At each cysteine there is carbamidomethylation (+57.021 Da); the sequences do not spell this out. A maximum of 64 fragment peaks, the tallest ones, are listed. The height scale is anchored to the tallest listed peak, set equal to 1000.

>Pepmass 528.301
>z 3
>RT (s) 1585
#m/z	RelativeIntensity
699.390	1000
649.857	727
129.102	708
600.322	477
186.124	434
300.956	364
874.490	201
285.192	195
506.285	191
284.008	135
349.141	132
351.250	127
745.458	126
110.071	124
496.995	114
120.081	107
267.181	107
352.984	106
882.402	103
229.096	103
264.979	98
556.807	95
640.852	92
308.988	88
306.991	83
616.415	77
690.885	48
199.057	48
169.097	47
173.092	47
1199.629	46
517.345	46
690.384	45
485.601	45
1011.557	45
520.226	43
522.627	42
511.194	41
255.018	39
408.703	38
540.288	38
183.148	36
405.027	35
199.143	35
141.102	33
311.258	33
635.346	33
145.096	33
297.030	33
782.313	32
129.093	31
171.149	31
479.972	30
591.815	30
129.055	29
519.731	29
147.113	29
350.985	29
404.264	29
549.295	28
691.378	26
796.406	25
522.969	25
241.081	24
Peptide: GKVVSTHEQ(+0.98)VLRTK
Confidence in the match: confident, 99%
Mods: deamidation on Q9
Backbone bonds with an ion: 11 of 13
Species: Homo sapiens
Measured neutral mass: 1581.881 Da
Fragment assignments: 147.113 -> y1, 404.264 -> y3, 517.345 -> y4, 616.415 -> y5, 745.458 -> y6, 874.490 -> y7, 1011.557 -> y8, 506.285 -> y8(2+), 556.807 -> y9(2+), 1199.629 -> y10, 600.322 -> y10(2+), 649.857 -> y11(2+), 699.390 -> y12(2+), 186.124 -> b2, 285.192 -> b3, 129.102 -> y1-18, 591.815 -> y10-17(2+), 640.852 -> y11-18(2+), 690.384 -> y12-18(2+), 169.097 -> b2-17, 267.181 -> b3-18, 522.627 -> precursor-17(3+), 171.149 -> internal VV-28, 199.143 -> internal VV, 110.071 -> imm(H), 690.885 -> y12-18(2+) iso1

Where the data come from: Organism(s): Homo sapiens. Ion dissociation was performed by HCD.